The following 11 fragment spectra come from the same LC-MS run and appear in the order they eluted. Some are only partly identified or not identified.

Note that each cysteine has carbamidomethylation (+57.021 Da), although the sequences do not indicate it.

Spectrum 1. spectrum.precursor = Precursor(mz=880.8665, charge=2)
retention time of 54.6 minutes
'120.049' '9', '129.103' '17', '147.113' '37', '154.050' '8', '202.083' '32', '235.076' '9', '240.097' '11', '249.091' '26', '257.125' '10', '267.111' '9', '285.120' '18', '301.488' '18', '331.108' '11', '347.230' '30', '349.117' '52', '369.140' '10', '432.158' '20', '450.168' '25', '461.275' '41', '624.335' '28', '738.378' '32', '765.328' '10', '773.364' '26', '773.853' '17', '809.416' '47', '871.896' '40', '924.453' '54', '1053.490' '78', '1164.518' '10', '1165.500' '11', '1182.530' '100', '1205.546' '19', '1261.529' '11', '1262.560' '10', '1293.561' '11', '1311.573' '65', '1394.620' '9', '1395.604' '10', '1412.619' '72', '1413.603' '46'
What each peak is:
y1: 147.113
y3: 347.230
y4: 461.275
y5: 624.335
y6: 738.378
y7: 809.416
y8: 924.453
y9: 1053.490
y10: 1182.530
y11: 1311.573
y12: 1412.619
b2: 202.083
b3: 349.117
b4: 450.168
y1-H2O: 129.103
y10-H2O: 1164.518
y10-NH3: 1165.500
y11-H2O: 1293.561
y12-H2O: 1394.620
y12-NH3: 1395.604
b3-CH4SO: 285.120
b3-H2O: 331.108
b4-H2O: 432.158
internal SM(+15.99): 235.076
internal M(+15.99)T: 249.091
Candidate: NSM(+15.99)TEEEDANYNSLK, 0.99
PTMs: oxidation on M3 | Formula: C70H109N19O32S | Share of listed intensity explained: 77% | Bond coverage: 12 of 14 | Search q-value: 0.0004 | Protein: DNA-dependent protein kinase catalytic subunit (PRKDC, Q8QGX4)

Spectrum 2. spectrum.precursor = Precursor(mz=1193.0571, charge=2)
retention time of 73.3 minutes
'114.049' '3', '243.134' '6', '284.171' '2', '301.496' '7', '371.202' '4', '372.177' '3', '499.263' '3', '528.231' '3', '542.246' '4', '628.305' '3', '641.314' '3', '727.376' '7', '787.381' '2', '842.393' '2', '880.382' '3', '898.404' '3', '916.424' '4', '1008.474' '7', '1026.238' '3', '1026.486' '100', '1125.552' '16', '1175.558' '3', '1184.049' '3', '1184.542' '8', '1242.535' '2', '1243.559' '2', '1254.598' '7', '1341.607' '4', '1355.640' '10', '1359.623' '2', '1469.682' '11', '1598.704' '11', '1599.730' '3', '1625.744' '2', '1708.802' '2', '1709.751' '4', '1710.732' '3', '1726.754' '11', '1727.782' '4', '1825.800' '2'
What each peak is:
y2: 284.171
y3: 371.202
y4: 499.263
y5: 628.305
y6: 727.376
y7: 842.393
y9: 1026.486
y10: 1125.552
y11: 1254.598
y12: 1355.640
y13: 1469.682
y14: 1598.704
y15: 1726.754
b2: 243.134
b3: 372.177
b7: 787.381
b8: 916.424
b12: 1359.623
y9-H2O: 1008.474
y15-H2O: 1708.802
y15-NH3: 1709.751
b5-H2O: 542.246
b6-H2O: 641.314
b8-H2O: 898.404
b11-H2O: 1242.535
b12-H2O: 1341.607
parent-H2O^2: 1184.049
parent-NH3^2: 1184.542
internal PSDVE: 528.231
Candidate: LEETSVQENTEVPSDVEQSHK, 0.99
PTMs: none | Formula: C98H157N27O42 | Share of listed intensity explained: 88% | Bond coverage: 15 of 20 | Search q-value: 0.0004

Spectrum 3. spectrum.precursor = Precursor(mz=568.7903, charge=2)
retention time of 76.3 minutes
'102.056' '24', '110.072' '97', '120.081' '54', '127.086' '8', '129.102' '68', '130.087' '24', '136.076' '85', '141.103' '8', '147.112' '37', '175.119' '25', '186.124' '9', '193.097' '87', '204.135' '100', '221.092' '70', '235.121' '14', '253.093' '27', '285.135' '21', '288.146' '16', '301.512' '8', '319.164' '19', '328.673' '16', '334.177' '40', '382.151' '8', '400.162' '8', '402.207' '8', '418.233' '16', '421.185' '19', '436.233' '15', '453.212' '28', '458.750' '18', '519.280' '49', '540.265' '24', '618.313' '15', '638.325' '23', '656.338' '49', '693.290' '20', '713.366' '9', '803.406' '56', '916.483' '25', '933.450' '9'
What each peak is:
y1: 147.112
y2: 204.135
y3: 319.164
y4: 418.233
y5: 519.280
y6: 656.338
y6^2: 328.673
y7: 803.406
y7^2: 402.207
y8: 916.483
y8^2: 458.750
b2: 221.092
b3: 334.177
b8: 933.450
y1-H2O: 129.102
y1-NH3: 130.087
y2-H2O: 186.124
y6-H2O: 638.325
a2: 193.097
internal FH: 285.135
internal HTVD: 453.212
immonium H: 110.072
immonium F: 120.081
immonium Y: 136.076
Candidate: GYLFHTVDGK, 0.99
PTMs: none | Formula: C53H77N13O15 | Share of listed intensity explained: 80% | Bond coverage: 8 of 9 | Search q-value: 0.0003 | Protein: M-phase inducer phosphatase (CDC25A, A0A8V1A896)

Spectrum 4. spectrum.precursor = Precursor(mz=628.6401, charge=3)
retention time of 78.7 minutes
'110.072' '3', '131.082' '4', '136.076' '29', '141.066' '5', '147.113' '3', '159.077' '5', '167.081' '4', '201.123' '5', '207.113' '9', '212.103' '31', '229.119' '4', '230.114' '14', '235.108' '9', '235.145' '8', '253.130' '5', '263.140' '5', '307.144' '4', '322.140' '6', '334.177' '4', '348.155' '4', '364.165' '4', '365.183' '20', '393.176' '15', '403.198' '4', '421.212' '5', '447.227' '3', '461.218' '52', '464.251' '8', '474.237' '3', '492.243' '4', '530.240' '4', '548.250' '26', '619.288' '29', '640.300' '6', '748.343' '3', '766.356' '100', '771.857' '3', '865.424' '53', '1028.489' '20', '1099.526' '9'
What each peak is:
y1: 147.113
y6: 640.300
y14^2: 771.857
b2: 229.119
a2: 201.123
immonium H: 110.072
Candidate: VELHAHLNGCISSSTMK, 0.90
PTMs: only the fixed ones | Formula: C78H130N24O26S2 | Share of listed intensity explained: 5% | Bond coverage: 4 of 16 | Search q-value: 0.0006

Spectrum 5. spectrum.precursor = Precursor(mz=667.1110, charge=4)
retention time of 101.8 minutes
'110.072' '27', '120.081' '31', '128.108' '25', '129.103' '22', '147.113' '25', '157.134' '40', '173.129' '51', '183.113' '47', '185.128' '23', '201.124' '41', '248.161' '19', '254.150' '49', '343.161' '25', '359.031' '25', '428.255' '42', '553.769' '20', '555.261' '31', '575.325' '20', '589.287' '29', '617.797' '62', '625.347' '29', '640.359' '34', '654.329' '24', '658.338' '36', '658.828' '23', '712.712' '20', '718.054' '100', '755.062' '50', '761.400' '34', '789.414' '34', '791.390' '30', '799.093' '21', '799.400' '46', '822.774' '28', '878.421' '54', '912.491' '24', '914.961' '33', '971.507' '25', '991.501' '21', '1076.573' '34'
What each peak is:
y5: 640.359
y15^2: 789.414
y17^2: 914.961
y18^2: 971.507
y20^2: 1076.573
y20^3: 718.054
b2: 201.124
b2-H2O: 183.113
b3-H2O: 254.150
a2: 173.129
immonium H: 110.072
Candidate: VTAIEPIINHGGASVSTQHLHQSLR, 0.90
PTMs: none | Formula: C115H189N37O36 | Share of listed intensity explained: 35% | Bond coverage: 6 of 24 | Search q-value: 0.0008 | Protein: AT-hook containing transcription factor 1 (AHCTF1, A0A8V0Y5R2)
Likely also present: VGADLSHVFCTK, 2+, precursor 667.33. Ions: y1 147.113, y2 248.161, b4 343.161, y4 555.261, y5 654.329, y6 791.390, y7 878.421, y8 991.501

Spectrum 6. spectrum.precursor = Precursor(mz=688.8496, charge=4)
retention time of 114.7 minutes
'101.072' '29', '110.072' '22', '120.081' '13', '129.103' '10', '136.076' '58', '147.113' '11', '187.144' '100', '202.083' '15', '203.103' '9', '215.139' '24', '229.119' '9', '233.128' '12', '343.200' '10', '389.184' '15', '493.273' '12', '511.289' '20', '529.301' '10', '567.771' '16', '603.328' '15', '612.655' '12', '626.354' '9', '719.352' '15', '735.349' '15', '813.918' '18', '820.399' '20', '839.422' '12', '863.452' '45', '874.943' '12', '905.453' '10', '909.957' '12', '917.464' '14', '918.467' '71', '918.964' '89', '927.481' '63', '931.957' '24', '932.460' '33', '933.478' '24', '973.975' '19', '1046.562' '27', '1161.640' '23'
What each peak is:
y1: 147.113
y3^2: 187.144
y10: 1161.640
y14^2: 839.422
y15^2: 874.943
y16^2: 918.467
b5: 529.301
b6: 626.354
b8: 917.464
y1-H2O: 129.103
y9-H2O: 1046.562
y16-NH3^2: 909.957
y17-NH3^2: 973.975
b5-H2O: 511.289
a1: 101.072
internal NS: 202.083
internal PYQ: 389.184
immonium H: 110.072
immonium Y: 136.076
y16^2 M+1: 918.964
Candidate: QSLSLPYQSADTYHPQNSPQHLLK, 0.90
PTMs: none | Formula: C122H186N34O39 | Share of listed intensity explained: 59% | Bond coverage: 8 of 23 | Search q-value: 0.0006 | Protein: non-specific serine/threonine protein kinase (SIK3, A0A8V1A7E9)

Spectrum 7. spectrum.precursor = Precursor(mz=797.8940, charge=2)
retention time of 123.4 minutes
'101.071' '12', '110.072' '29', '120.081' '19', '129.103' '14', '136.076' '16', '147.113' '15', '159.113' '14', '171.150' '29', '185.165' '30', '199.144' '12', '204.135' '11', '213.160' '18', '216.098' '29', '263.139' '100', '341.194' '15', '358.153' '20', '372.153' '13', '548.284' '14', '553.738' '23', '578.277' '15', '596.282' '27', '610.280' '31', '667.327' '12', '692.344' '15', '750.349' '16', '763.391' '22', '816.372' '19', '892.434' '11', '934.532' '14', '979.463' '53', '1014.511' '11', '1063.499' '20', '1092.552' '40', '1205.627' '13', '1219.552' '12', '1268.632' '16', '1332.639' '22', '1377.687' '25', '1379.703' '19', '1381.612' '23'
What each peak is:
y1: 147.113
y2: 204.135
y3: 341.194
y6: 692.344
y7: 763.391
y8: 892.434
y9: 979.463
y10: 1092.552
y11: 1205.627
y13: 1379.703
b2: 216.098
y1-H2O: 129.103
b4-H2O: 372.153
immonium H: 110.072
immonium F: 120.081
Candidate: TNSSLLSEAGFFHGK, 0.99
PTMs: none | Formula: C71H107N19O23 | Share of listed intensity explained: 37% | Bond coverage: 10 of 14 | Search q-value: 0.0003 | Protein: Carbohydrate deacetylase (YDJC, A0A8V0ZX16)

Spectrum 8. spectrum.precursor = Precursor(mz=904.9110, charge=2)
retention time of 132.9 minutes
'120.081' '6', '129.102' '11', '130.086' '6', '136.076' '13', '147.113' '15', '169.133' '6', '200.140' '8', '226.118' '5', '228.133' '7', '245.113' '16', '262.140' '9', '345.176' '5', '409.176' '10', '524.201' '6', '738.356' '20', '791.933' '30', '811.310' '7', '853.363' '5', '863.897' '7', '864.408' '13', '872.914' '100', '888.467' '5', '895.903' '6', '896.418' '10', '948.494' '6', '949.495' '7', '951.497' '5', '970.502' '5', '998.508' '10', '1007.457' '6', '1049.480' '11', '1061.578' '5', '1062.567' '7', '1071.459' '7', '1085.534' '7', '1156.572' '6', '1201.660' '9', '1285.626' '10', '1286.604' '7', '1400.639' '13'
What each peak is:
y1: 147.113
y2: 262.140
y3: 409.176
y4: 524.201
y7: 811.310
y9: 1071.459
b6: 738.356
b8: 998.508
b9: 1085.534
b10: 1156.572
b11: 1285.626
b12: 1400.639
y1-H2O: 129.102
y1-NH3: 130.086
y2-NH3: 245.113
y3-CH4SO: 345.176
parent-CH4SO^2: 872.914
parent-H2O^2: 895.903
immonium F: 120.081
immonium Y: 136.076
Candidate: RFGYVDFLSAEDM(+15.99)DK, 0.99
PTMs: oxidation on M13 | Formula: C80H117N19O27S | Share of listed intensity explained: 63% | Bond coverage: 8 of 14 | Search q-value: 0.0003 | Protein: Nucleolin (NCL, P15771)

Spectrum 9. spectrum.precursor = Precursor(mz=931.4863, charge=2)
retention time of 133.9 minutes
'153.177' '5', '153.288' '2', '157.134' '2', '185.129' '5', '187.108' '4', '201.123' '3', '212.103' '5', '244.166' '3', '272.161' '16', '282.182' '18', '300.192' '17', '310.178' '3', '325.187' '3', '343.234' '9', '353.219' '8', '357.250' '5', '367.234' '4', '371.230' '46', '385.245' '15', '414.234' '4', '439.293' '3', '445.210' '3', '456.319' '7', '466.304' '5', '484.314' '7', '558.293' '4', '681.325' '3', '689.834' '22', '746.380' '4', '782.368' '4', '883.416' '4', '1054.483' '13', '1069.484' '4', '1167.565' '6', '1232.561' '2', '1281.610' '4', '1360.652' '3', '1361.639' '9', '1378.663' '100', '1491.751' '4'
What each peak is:
y2: 310.178
y6: 782.368
y7: 883.416
y9: 1054.483
y10: 1167.565
y11: 1281.610
y12: 1378.663
y12^2: 689.834
y13: 1491.751
y13^2: 746.380
b2: 187.108
b3: 300.192
b4: 371.230
b5: 484.314
y12-H2O: 1360.652
y12-NH3: 1361.639
y12-NH3^2: 681.325
b3-H2O: 282.182
b4-H2O: 353.219
b5-H2O: 466.304
a4: 343.234
a5: 456.319
internal LA-CO: 157.134
internal LA: 185.129
internal SL: 201.123
internal PN: 212.103
internal SLA: 272.161
internal IPN: 325.187
internal SLAI: 385.245
Candidate: VSLAIPNLGNTSQQEYK, 0.99
PTMs: none | Formula: C81H132N22O28 | Share of listed intensity explained: 90% | Bond coverage: 10 of 16 | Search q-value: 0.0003

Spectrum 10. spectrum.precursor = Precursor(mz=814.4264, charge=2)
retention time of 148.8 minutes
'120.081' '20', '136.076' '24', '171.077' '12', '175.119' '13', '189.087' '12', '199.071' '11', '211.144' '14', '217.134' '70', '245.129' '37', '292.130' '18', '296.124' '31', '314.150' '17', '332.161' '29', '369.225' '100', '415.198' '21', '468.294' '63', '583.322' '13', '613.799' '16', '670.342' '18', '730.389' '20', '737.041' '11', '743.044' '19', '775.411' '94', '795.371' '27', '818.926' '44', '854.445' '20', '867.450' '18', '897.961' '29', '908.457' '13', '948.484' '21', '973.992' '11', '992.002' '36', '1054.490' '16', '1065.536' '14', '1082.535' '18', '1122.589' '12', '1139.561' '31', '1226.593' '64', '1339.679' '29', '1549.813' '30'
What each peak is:
y6: 795.371
y7: 908.457
y9: 1122.589
b2: 292.130
immonium Y: 136.076
Candidate: YQTITILPMEQYK, 0.75
Likely also present: ESPFSTSASPLLSGSQHFDVPPR, 3+, precursor 815.07. Ions: y1 175.119, y3 369.225, y4 468.294, y5 583.322, y6 730.389, y7 867.450, y9 1082.535, y10 1139.561, y11 1226.593, y12 1339.679, y14 1549.813

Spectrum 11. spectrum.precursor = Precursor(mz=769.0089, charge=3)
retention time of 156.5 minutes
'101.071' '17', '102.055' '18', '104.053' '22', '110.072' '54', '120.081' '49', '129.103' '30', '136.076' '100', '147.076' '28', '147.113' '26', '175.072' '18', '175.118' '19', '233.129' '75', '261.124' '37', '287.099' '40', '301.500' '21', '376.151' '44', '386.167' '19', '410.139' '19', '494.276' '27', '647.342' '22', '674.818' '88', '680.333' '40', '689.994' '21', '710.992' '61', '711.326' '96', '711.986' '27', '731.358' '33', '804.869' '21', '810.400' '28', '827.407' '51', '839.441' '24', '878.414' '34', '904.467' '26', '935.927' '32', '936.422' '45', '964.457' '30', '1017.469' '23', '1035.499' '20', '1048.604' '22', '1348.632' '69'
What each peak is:
y1: 175.118
y4: 494.276
y6: 680.333
y7: 827.407
y8: 964.457
y9: 1035.499
y12: 1348.632
y12^2: 674.818
y13^2: 731.358
y14^2: 804.869
y15^2: 878.414
y16^2: 935.927
y17^2: 1017.469
y18^3: 710.992
b2: 175.072
a2: 147.076
internal PY-CO: 233.129
internal PY: 261.124
internal PYD: 376.151
internal DFM(+15.99): 410.139
immonium E: 102.055
immonium M: 104.053
immonium H: 110.072
immonium F: 120.081
immonium Y: 136.076
y18^3 M+1: 711.326
y16^2 M+1: 936.422
Candidate: SSPYDFM(+15.99)LPSEAHFADYVGR, 0.99
PTMs: oxidation on M7 | Formula: C104H145N25O33S | Share of listed intensity explained: 78% | Bond coverage: 13 of 19 | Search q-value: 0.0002 | Protein: Thiosulfate sulfurtransferase (TST, P25324)

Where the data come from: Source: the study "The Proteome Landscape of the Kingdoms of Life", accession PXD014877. The sample: organism: Gallus gallus; fraction: high-pH fraction 7. Digestion enzyme: trypsin. Spectra from Q Exactive, fragmentation method HCD.